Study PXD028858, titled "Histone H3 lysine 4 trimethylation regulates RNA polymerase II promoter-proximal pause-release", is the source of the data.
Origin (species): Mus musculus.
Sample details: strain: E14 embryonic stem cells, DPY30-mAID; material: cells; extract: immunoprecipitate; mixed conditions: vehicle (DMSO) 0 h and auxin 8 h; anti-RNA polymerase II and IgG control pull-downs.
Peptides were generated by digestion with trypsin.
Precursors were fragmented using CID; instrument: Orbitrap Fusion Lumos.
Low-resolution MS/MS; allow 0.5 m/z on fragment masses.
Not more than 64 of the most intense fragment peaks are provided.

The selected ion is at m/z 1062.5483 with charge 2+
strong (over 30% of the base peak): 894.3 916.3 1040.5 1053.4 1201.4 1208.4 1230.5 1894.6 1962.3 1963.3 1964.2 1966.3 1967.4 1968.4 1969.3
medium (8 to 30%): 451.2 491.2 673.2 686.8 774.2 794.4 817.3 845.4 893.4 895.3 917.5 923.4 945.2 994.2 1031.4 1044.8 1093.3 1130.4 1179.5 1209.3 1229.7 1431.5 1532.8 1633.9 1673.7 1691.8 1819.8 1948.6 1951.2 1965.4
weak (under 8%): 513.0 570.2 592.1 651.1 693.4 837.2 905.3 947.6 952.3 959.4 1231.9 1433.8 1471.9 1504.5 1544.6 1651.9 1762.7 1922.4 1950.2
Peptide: no reliable match